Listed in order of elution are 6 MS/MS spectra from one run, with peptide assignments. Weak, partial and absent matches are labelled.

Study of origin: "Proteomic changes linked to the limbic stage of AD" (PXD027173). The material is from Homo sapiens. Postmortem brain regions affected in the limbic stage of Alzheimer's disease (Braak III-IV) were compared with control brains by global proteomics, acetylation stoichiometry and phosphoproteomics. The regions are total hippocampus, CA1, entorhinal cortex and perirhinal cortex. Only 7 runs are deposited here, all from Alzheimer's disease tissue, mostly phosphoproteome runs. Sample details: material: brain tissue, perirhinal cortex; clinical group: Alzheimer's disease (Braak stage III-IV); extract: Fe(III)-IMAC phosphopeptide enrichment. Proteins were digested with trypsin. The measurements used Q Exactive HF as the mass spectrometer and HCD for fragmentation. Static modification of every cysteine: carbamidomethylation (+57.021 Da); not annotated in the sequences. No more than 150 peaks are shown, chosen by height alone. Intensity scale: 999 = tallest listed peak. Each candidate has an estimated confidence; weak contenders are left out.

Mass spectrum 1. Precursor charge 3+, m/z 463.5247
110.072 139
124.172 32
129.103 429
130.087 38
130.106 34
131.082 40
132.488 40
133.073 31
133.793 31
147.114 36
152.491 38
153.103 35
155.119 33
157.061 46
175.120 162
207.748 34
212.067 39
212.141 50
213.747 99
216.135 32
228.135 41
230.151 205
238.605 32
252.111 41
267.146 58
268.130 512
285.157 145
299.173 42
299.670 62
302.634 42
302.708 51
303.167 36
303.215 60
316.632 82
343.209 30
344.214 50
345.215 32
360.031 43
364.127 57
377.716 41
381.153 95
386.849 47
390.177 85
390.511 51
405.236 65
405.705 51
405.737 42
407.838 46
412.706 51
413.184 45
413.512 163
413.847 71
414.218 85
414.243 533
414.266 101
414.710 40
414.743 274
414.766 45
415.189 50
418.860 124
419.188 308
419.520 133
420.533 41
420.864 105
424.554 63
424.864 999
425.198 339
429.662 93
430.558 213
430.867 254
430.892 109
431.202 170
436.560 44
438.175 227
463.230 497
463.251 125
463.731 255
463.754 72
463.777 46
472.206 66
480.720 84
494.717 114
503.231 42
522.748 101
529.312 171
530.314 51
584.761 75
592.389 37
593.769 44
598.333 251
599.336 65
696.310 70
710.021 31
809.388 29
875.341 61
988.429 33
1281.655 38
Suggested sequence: NNHHEENISS[Phospho]K (confidence 70%); NNHHEENIS[Phospho]SK (confidence 30%)
Too few site-determining ions to place the modification firmly.
Peak identities for the first candidate:
ion	m/z
y1-H2O	129.103
precursor-H3PO4+++	430.867
b7++	438.175
precursor-H3PO4+++ isotope	431.202
imm(H)	110.072
b8++	494.717
b6++	381.153
b7-NH3++	429.662
b5++	316.632
b7	875.341
b4++	252.111
b2-NH3	212.067
y1-NH3	130.087
y3-H3PO4	303.167
y1	147.114
y1-H2O isotope	130.106
b8	988.429
y2-H3PO4	216.135

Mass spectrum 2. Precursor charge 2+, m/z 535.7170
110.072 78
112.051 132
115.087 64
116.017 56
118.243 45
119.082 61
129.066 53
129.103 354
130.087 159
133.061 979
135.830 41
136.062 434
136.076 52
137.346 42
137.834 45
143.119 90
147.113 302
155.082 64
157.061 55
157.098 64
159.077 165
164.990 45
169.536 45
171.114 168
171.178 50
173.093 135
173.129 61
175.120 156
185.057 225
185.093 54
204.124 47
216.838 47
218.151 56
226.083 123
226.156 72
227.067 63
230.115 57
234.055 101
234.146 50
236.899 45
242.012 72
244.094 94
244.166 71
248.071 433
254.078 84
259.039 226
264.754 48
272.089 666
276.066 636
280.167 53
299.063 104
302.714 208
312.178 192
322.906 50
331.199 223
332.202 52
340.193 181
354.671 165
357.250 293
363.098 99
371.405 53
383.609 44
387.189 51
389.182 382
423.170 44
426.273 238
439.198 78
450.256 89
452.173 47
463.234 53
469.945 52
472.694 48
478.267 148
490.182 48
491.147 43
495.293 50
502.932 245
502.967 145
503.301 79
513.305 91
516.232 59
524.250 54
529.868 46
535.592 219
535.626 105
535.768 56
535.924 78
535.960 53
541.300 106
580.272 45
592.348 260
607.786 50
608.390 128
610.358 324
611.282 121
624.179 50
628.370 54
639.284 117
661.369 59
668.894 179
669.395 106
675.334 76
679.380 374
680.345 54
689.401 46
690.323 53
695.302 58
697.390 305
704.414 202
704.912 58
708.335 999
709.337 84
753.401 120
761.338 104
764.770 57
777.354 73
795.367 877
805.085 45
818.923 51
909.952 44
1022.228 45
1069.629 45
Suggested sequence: DCSPSS[Phospho]PLK (confidence 98%)
Peak identities:
ion	m/z
y6	708.335
y7	795.367
b2	276.066
a2	248.071
y7-H2O++	389.182
y1-H2O	129.103
y6-H3PO4	610.358
y7-H3PO4	697.390
y1	147.113
y3	357.250
y4-H3PO4	426.273
y6++	354.671
y1-NH3	130.087
y5	611.282
b3	363.098
y5-H3PO4	513.305
y6 isotope	709.337
y7-H2O	777.354
y4	524.250
y6-H2O	690.323

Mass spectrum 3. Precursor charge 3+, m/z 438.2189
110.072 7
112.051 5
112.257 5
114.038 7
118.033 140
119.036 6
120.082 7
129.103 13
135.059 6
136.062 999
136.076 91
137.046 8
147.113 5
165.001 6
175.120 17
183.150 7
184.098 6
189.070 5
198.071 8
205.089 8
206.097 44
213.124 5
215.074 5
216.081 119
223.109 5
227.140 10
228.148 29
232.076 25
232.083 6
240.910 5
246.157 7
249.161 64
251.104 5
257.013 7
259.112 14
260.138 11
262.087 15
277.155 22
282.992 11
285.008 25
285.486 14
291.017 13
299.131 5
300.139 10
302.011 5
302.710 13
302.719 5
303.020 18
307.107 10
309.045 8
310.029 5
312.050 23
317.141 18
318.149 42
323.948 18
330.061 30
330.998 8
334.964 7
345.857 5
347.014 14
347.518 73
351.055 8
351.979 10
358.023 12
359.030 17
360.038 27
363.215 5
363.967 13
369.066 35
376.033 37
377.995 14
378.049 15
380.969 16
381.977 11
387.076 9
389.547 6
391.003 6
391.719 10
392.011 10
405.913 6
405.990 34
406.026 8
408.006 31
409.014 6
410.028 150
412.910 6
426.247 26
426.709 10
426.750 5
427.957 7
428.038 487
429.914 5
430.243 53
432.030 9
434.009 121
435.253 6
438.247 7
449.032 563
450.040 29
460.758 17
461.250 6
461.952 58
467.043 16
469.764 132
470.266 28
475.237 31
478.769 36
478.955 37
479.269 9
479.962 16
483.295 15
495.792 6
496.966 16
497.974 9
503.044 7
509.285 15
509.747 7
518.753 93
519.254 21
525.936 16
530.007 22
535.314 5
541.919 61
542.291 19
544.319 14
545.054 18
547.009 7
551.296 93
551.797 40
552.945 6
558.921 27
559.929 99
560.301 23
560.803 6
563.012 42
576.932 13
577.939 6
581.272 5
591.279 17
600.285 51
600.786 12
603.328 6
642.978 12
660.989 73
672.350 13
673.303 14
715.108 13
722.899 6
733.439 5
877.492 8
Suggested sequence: IYSPVRS[Phospho]PSAR (confidence 95%)
Peak identities:
ion	m/z
y9-H3PO4++	469.764
y10-H3PO4++	551.296
y9++	518.753
imm(Y)	136.076
a2	249.161
y4	430.243
y10++	600.285
y10-H3PO4++ isotope	551.797
y8++	475.237
y2-H2O	228.148
y9-H3PO4++ isotope	470.266
y8-H3PO4++	426.247
b2	277.155
y9++ isotope	519.254
y1	175.120
y10-H2O++	591.279
y10++ isotope	600.786
y7++	426.709
y9-H2O++	509.747
y2	246.157
y8-H3PO4++ isotope	426.750

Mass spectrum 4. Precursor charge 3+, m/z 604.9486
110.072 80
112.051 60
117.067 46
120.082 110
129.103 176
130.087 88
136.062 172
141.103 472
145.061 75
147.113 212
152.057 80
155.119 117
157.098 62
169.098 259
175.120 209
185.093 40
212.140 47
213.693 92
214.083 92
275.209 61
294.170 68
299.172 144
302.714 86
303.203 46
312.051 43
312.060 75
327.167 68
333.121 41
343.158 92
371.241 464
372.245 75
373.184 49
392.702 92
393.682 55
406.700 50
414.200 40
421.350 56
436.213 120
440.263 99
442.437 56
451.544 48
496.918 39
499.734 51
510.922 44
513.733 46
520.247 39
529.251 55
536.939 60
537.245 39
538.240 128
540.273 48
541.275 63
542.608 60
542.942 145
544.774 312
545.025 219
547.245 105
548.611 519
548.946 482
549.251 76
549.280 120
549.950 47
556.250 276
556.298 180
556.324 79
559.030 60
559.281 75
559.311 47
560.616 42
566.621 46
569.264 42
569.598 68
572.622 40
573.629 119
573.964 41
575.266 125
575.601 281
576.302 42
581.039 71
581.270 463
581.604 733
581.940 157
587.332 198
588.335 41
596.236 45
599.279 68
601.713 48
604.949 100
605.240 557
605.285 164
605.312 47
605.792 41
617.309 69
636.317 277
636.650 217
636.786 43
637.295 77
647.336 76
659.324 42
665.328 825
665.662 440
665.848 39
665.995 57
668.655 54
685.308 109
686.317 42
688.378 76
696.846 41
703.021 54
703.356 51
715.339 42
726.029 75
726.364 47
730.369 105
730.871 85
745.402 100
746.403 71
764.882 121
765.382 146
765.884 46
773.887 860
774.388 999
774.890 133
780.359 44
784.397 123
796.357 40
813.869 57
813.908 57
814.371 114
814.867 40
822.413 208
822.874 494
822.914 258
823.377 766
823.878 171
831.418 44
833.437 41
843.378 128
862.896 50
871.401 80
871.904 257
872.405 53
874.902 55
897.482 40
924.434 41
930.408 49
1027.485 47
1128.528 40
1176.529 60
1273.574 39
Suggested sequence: APSERPGTSSGTFS[Phospho]PVR (confidence 99%)
Peak identities:
ion	m/z
y15-H3PO4++ isotope	774.388
y15-H3PO4++	773.887
y15++ isotope	823.377
y16+++ isotope	581.604
y15++	822.874
a2	141.103
y3	371.241
y16+++	581.270
b2	169.098
y16-H3PO4++ isotope	822.914
y1	175.120
y16-H3PO4++	822.413
y5-H3PO4	587.332
y15++ 2nd isotope	823.878
precursor+++ isotope	605.285
y16+++ 2nd isotope	581.940
y15-H3PO4++ 2nd isotope	774.890
y7	843.378
y4	538.240
imm(F)	120.082
y5	685.308
y14-H3PO4++	730.369
y7-H3PO4	745.402
precursor+++	604.949
y4-H3PO4	440.263
y5++	343.158
y14-H3PO4++ isotope	730.871
y16++	871.401
y6-H3PO4	688.378
y3 isotope	372.245
y7-H3PO4 isotope	746.403
y5-H3PO4++	294.170
precursor-NH3+++	599.279
b5	541.275
y15-H2O++	813.869
y6++	393.682
y16-NH3++	862.896
y8	930.408
int(SER)	373.184
b11	1027.485
y12++	636.786
y5 isotope	686.317
y5-H3PO4 isotope	588.335
b12	1128.528
y13-H3PO4++	665.848

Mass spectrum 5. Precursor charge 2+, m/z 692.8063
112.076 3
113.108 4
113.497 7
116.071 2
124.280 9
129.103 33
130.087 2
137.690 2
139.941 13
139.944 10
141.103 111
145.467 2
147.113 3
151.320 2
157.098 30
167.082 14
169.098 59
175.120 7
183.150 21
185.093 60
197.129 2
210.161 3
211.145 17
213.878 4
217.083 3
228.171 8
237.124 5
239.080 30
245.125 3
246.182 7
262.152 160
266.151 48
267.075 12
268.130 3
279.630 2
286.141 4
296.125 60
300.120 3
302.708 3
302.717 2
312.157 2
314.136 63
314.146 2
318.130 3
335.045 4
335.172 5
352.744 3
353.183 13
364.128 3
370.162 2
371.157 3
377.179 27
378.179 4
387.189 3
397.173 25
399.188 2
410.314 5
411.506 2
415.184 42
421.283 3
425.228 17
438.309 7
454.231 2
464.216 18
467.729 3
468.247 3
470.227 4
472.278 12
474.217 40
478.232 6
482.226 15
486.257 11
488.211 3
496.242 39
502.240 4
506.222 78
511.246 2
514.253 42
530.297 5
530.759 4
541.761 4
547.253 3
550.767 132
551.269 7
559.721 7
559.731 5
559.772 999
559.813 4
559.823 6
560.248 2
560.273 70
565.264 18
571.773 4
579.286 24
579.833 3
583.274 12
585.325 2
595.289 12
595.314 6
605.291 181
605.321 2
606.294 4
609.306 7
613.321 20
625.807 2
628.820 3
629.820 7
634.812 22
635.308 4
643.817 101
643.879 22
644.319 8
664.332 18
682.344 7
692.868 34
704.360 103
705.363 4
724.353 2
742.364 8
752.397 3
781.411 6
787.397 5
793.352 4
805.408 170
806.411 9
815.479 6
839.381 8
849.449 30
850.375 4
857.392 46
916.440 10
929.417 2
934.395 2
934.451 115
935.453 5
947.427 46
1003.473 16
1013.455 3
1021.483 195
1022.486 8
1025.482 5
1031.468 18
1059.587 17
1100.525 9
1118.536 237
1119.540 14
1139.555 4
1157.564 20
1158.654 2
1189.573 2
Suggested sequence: S[Phospho]VPSETVVEDSR (confidence 99%)
Peak identities:
ion	m/z
y10++	559.772
y10	1118.536
y9	1021.483
y5	605.291
y7	805.408
y2	262.152
y10-H2O++	550.767
y8	934.451
y6	704.360
precursor-H3PO4++	643.817
y4	506.222
int(PSE)	314.136
int(PSE-H2O)	296.125
int(PS)	185.093
b2-H3PO4	169.098
b3-H3PO4	266.151
int(PSET)	415.184
int(PSETV)	514.253
int(PS-CO)	157.098
a2	239.080
y3	377.179
int(PSETVV)	613.321
y9-H2O	1003.473
b5-H3PO4	482.226
int(PS-H2O)	167.082
y10 isotope	1119.540
b4-H3PO4	353.183
b6-H3PO4	583.274
b2	267.075
y8-H2O	916.440
y10-H2O	1100.525
y7 isotope	806.411
precursor-H3PO4++ isotope	644.319
y9 isotope	1022.486
y1	175.120
y11++	609.306
b7-H3PO4	682.344
y10-H2O++ isotope	551.269
b8-H3PO4	781.411
y8 isotope	935.453
b10-H3PO4	1025.482
y7-H2O	787.397
y5 isotope	606.294
y9-H2O++	502.240
y3 isotope	378.179
y6 isotope	705.363
y2-NH3	245.125
b3	364.128
int(SET)	318.130
y8++	467.729
y4-H2O	488.211
int(SE)	217.083
int(SET-H2O)	300.120
y9++	511.246
int(VP)	197.129

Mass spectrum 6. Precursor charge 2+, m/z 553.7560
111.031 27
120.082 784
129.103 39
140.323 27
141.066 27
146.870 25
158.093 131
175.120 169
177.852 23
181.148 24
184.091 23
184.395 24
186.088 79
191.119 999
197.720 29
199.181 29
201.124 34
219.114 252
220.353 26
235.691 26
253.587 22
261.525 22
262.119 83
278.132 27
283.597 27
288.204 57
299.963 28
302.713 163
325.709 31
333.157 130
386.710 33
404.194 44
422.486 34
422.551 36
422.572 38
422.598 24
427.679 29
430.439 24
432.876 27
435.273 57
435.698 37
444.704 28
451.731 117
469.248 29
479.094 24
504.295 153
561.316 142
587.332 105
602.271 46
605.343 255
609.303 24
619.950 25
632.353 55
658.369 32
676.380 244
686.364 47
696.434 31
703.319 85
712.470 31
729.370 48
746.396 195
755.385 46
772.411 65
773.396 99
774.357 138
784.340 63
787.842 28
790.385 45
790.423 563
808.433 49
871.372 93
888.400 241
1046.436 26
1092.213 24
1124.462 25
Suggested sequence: AFNATS[Phospho]FLR (confidence 99%)
Peak identities:
ion	m/z
a2	191.119
imm(F)	120.082
y7-H3PO4	790.423
y5-H3PO4	605.343
b2	219.114
y6-H3PO4	676.380
y7	888.400
y1	175.120
y4-H3PO4	504.295
y6	774.357
y1-NH3	158.093
b3	333.157
y7-NH3	871.372
y5	703.319
int(FN)	262.119
int(NA)	186.088
y3	435.273
y2	288.204
y4	602.271
b4	404.194
y7-H2O++	435.698
y8-H3PO4++	469.248
y7++	444.704